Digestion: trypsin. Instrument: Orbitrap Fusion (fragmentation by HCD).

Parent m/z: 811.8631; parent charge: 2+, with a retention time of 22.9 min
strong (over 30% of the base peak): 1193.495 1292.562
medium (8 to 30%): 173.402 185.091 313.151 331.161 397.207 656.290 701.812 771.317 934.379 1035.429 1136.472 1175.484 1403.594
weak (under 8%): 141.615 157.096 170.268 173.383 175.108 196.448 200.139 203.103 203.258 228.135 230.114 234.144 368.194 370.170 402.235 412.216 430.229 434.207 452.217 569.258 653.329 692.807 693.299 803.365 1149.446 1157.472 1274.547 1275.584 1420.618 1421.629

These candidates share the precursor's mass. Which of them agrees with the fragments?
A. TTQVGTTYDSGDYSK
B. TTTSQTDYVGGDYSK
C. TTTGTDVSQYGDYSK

A, i.e. TTQVGTTYDSGDYSK. Matched b and y ion counts: 14 for A, 5 for B and 5 for C.

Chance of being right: 99%
Ions assigned:
y11: 1193.495
y12: 1292.562
y9: 1035.429
b3-H2O: 313.151
y8: 934.379
y6: 656.290
y10: 1136.472
y7: 771.317
b3: 331.161
y11-H2O: 1175.484
y13-H2O^2: 701.812
b2-H2O: 185.091
y13-NH3: 1403.594
y3: 397.207
b4: 430.229
y5: 569.258
b2: 203.103
y12-H2O: 1274.547
int QV-CO: 200.139
int TQ: 230.114
y13 13C: 1421.629
y13: 1420.618
a4: 402.235
int QV: 228.135
a2: 175.108
b4-H2O: 412.216
int VG: 157.096
y2: 234.144